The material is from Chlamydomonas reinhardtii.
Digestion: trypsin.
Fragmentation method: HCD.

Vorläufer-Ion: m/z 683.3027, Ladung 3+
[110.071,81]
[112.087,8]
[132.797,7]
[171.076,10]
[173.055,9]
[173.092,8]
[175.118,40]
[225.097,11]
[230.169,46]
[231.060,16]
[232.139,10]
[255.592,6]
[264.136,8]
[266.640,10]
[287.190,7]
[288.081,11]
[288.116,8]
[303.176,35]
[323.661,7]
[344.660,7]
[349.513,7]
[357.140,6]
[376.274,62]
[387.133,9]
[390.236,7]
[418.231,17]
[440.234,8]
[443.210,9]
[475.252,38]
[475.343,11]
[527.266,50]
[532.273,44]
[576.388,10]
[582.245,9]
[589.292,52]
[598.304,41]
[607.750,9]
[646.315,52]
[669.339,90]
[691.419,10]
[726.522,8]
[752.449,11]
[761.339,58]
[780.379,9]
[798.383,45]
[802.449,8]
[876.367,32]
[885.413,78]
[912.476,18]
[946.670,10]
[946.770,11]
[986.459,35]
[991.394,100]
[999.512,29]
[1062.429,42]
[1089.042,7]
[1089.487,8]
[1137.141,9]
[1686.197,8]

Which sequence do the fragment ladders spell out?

Precursor: m/z 683.3027; charge: 3+; neutral mass: 2046.886 Da.

y ladder as read from the C-terminus, with water plus a proton (19.018) as the base:
y1 175.118: +156.100 = R
y2 232.139: +57.021 = G
y3 303.176: +71.037 = A
y4 440.234: +137.058 = H
y5 527.266: +87.032 = S
y6 598.304: +71.038 = A
y7 669.339: +71.035 = A
y8 798.383: +129.044 = E
y9 885.413: +87.030 = S
y10 986.459: +101.046 = T
The whole peptide (MH+) lies 1061.43 above the last y ion, matching a gap, not read here

Stepping through the b ions from the N-terminus, beginning from a proton (1.007):
b1 287.190: +286.183 = G with the terminal +229.16
b2 418.231: +131.041 = M
b3 475.252: +57.021 = G
b4 532.273: +57.021 = G
b5 589.292: +57.019 = G
b6 646.315: +57.023 = G
b7 761.339: +115.024 = D
b8 876.367: +115.028 = D
b9 991.394: +115.027 = D
b10 1062.429: +71.035 = A

The spectrum is assigned to [TMT6plex]-GMGGGGDDDATSEAASHAGR, calculated mass 2046.886 Da.

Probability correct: 99%
Ion assignments:
175.118  y1
232.139  y2
303.176  y3
440.234  y4
527.266  y5
264.136  y5++
598.304  y6
669.339  y7
798.383  y8
885.413  y9
443.210  y9++
986.459  y10
287.190  b1
418.231  b2
475.252  b3
532.273  b4
589.292  b5
646.315  b6
761.339  b7
876.367  b8
991.394  b9
1062.429  b10
390.236  a2
173.055  int. GD
173.092  int. AT
225.097  int. SH
231.060  int. DD
288.081  int. GDD
288.116  int. DAT
110.071  imm(H)
112.087  imm(R-NH3)
230.169  cleaved tag